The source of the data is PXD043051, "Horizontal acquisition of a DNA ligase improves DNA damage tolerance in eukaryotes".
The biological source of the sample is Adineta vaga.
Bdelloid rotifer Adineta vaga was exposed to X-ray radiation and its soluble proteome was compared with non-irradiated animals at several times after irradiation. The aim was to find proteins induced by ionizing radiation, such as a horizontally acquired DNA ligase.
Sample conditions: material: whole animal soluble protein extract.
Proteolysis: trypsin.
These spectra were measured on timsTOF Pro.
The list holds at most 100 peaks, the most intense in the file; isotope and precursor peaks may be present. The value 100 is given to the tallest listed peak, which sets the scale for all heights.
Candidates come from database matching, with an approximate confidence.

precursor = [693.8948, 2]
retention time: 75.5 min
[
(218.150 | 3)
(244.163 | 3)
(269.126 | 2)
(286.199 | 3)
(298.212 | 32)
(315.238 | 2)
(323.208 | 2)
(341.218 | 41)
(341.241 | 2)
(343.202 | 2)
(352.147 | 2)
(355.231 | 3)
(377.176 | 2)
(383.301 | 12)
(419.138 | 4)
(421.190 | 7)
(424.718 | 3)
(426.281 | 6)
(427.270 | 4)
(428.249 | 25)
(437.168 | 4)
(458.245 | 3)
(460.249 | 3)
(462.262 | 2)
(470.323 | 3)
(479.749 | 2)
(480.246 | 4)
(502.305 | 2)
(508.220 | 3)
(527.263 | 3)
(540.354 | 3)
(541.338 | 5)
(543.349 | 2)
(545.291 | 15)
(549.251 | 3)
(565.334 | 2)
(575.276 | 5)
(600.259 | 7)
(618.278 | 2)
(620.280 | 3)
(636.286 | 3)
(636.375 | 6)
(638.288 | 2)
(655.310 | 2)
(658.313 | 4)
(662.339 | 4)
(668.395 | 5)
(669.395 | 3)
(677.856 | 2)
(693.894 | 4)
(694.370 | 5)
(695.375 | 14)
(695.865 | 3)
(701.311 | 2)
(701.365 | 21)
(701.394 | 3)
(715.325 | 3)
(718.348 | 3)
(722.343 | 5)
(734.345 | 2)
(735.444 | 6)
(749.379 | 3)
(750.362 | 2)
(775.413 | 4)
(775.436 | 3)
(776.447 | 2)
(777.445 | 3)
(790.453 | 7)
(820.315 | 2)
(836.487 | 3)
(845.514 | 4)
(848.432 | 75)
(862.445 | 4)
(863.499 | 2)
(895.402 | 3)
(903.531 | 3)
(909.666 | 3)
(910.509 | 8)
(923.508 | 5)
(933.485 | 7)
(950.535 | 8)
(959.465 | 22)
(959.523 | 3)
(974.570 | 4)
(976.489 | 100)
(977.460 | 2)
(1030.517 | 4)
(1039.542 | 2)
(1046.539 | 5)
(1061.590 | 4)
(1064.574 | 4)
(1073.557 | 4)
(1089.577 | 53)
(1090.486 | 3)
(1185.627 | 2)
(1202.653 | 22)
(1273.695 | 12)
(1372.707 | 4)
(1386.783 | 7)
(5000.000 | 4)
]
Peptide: IALIQFC(cam)ISPPK
Assignment confidence: 0.99
PTMs: carbamidomethylation on C7
Chemical formula: C65H107N15O16S
Matched intensity: 62%
Backbone bonds with an ion: 10 of 11
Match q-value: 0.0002
Fragment ions:
244.163 → y2+
298.212 → b3+
323.208 → y3-H2O+
341.218 → y3+
355.231 → internal LIQ
421.190 → internal FC(cam)I
424.718 → y7++
428.249 → y4+
479.749 → y8-H2O++
502.305 → internal LIQF
508.220 → internal FC(cam)IS
541.338 → y5+
545.291 → y9++
549.251 → internal IQFC(cam)
693.894 → precursor++
701.365 → y6+
848.432 → y7+
959.465 → y8-NH3+
976.489 → y8+
1089.577 → y9+
1185.627 → y10-NH3+
1202.653 → y10+
1273.695 → y11+
1386.783 → precursor+